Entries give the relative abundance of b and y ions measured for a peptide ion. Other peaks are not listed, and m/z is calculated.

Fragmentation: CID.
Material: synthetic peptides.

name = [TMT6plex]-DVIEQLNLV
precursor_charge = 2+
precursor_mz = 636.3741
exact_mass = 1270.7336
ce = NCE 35
Mass,Relative,label
345.197,0.12,b1
557.350,0.37,b3
586.356,1.00,y5
686.392,0.25,b4
715.398,0.12,y6
814.451,0.50,b5
927.551,0.50,y8
1041.578,0.50,b7
//

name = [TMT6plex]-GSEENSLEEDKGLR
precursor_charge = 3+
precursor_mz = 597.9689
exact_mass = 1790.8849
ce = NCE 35
Mass,Relative,label
175.119,0.07,y1
237.163,0.07,y4^2
288.203,0.04,y2
345.224,0.11,y3
359.198,0.11,y6^2
374.224,0.07,b2
423.719,0.07,y7^2
473.319,0.26,y4
480.261,0.22,y8^2
503.266,0.15,b3
523.777,0.19,y9^2
580.799,1.00,y10^2
588.346,0.33,y5
632.309,0.22,b4
645.320,0.11,y11^2
709.842,0.22,y12^2
717.389,0.26,y6
724.341,0.15,b11^2
746.352,0.59,b5
752.852,0.15,b12^2
753.358,0.11,y13^2
809.394,0.19,b13^2
833.384,0.30,b6
846.432,0.33,y7
946.468,0.07,b7
959.516,0.07,y8
1075.510,0.07,b8
//

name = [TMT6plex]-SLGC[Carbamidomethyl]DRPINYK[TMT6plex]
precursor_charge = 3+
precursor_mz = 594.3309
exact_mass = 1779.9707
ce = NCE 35
Mass,Relative,label
317.202,0.10,b1
376.276,0.20,y1
430.286,0.14,b2
432.263,0.06,y5^2
459.737,1.00,b6^2
487.308,0.10,b3
510.314,0.96,y6^2
539.339,0.20,y2
564.805,0.20,b8^2
567.827,0.02,y7^2
621.827,0.04,b9^2
647.338,0.12,b4
653.382,0.35,y3
676.353,0.24,y9^2
732.895,0.31,y10^2
762.365,0.67,b5
766.466,0.08,y4
863.519,0.55,y5
//

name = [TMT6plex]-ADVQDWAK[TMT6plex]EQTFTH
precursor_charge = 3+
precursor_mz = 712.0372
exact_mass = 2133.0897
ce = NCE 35
Mass,Relative,label
257.124,0.06,y2
301.207,0.05,b1
381.674,0.01,y6^2
404.193,0.06,y3
416.234,0.09,b2
505.241,0.07,y4
515.303,0.06,b3
560.303,0.05,y7^2
595.822,0.11,y8^2
633.299,0.11,y5
643.361,0.32,b4
686.885,0.53,b8^2
688.862,0.73,y9^2
746.375,0.03,y10^2
751.406,0.22,b9^2
758.388,0.44,b5
762.342,0.04,y6
810.404,0.04,y11^2
815.435,0.28,b10^2
859.939,0.14,y12^2
865.959,0.28,b11^2
917.452,0.05,y13^2
939.494,0.41,b12^2
944.468,0.17,b6
990.017,1.00,b13^2
1015.505,0.05,b7
1119.600,0.03,y7
//

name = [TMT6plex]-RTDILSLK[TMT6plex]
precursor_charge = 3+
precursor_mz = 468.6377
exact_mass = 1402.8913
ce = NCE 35
Mass,Relative,label
193.639,0.01,b1^2
244.163,0.03,b2^2
245.184,0.01,y2^2
301.677,1.00,b3^2
345.242,0.01,y4^2
358.219,0.11,b4^2
376.276,0.29,y1
386.271,0.02,b1
401.784,0.04,y5^2
414.761,0.15,b5^2
458.277,0.16,b6^2
459.297,0.08,y6^2
487.319,0.01,b2
489.360,0.14,y2
509.821,0.01,y7^2
514.819,0.06,b7^2
576.392,0.21,y3
602.346,0.02,b3
689.476,0.07,y4
715.430,0.01,b4
802.560,0.24,y5
828.514,0.01,b5
//

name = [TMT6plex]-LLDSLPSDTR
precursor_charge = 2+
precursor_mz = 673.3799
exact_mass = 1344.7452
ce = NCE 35
Mass,Relative,label
276.167,0.64,y2
343.254,0.07,b1
456.338,0.05,b2
571.365,0.47,b3
575.278,0.05,y5
658.397,0.08,b4
688.362,0.01,y6
771.481,0.23,b5
775.394,0.41,y7
890.421,0.06,y8
955.566,0.02,b7
1003.505,0.09,y9
1070.593,1.00,b8
1171.641,0.02,b9
//

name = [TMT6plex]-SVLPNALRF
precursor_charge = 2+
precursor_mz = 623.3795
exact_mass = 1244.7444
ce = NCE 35
Mass,Relative,label
253.658,0.04,y4^2
317.202,0.22,b1
322.187,0.03,y2
415.748,0.04,y7^2
416.271,0.47,b2
435.271,0.03,y3
506.309,0.06,y4
529.355,0.95,b3
540.840,1.00,b8^2
717.404,0.64,y6
740.450,0.23,b5
811.488,0.42,b6
830.488,0.33,y7
924.572,0.24,b7
929.557,0.24,y8
//

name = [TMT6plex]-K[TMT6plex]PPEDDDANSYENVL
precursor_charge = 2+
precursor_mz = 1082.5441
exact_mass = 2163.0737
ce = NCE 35
Mass,Relative,label
587.428,0.52,b1
628.332,0.11,b7^2
637.319,0.01,y5
663.851,0.02,b8^2
684.481,0.01,b2
720.872,0.10,b9^2
764.388,0.11,b10^2
781.534,0.02,b3
838.394,0.03,y7
845.920,0.11,b11^2
909.431,0.03,y8
910.576,0.50,b4
967.463,1.00,b13^2
1016.997,0.72,b14^2
1024.458,0.04,y9
1025.603,0.20,b5
1139.485,0.02,y10
1140.630,0.10,b6
1254.512,0.02,y11
1255.657,0.17,b7
1326.694,0.05,b8
1440.737,0.05,b9
1527.769,0.02,b10
1577.660,0.27,y14
1690.832,0.02,b11
1819.875,0.02,b12
//

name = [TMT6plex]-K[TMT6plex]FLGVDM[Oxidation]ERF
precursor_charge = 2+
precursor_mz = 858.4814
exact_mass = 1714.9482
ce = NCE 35
Mass,Relative,label
587.428,0.17,b1
598.265,0.33,y4
775.942,0.33,b9^2
1118.697,1.00,b6
//

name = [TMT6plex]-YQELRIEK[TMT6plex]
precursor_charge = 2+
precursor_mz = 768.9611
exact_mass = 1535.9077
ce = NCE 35
Mass,Relative,label
376.276,0.92,y1
393.234,0.28,b1
444.297,0.20,y5^2
460.264,0.14,b5^2
505.318,0.18,y2
508.819,0.07,y6^2
516.806,0.13,b6^2
521.292,0.20,b2
572.848,0.12,y7^2
581.327,0.82,b7^2
618.402,0.37,y3
650.335,1.00,b3
763.419,0.06,b4
774.503,0.09,y4
887.588,0.92,y5
919.520,0.31,b5
1016.630,0.20,y6
1032.604,0.09,b6
1144.689,0.39,y7
1161.646,0.76,b7
//

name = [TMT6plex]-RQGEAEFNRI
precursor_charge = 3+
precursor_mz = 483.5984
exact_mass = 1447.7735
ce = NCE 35
Mass,Relative,label
350.701,0.38,b4^2
386.271,0.12,b1
439.722,1.00,y7^2
450.740,0.62,b6^2
524.275,0.12,b7^2
549.314,0.38,y4
581.296,0.38,b8^2
678.357,0.12,y5
749.394,0.25,y6
//

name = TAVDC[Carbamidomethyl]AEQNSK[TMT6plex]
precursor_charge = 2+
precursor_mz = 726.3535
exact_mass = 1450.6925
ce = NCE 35
Mass,Relative,label
272.160,0.09,b3
376.276,0.98,y1
387.187,0.18,b4
417.730,0.03,y5^2
453.248,0.04,y6^2
463.308,0.61,y2
533.263,0.11,y7^2
547.218,0.18,b5
577.351,0.63,y3
590.777,0.60,y8^2
618.255,0.41,b6
640.311,0.81,y9^2
675.830,0.03,y10^2
705.409,1.00,y4
747.298,0.32,b7
834.452,0.71,y5
875.356,0.22,b8
905.489,0.39,y6
989.399,0.17,b9
1065.520,0.20,y7
1076.431,0.22,b10
1180.547,0.13,y8
1279.615,0.02,y9
//

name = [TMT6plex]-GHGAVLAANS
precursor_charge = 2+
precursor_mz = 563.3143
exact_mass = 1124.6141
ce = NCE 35
Mass,Relative,label
220.093,0.04,y2
291.130,0.02,y3
326.192,0.14,b5^2
362.167,0.04,y4
382.734,0.25,b6^2
418.253,0.85,b7^2
424.251,0.06,b2
453.772,0.60,b8^2
475.251,0.12,y5
481.272,0.03,b3
510.793,1.00,b9^2
552.309,0.14,b4
574.320,0.02,y6
645.357,0.02,y7
651.378,0.20,b5
702.378,0.04,y8
764.462,0.23,b6
835.499,0.26,b7
906.536,0.19,b8
//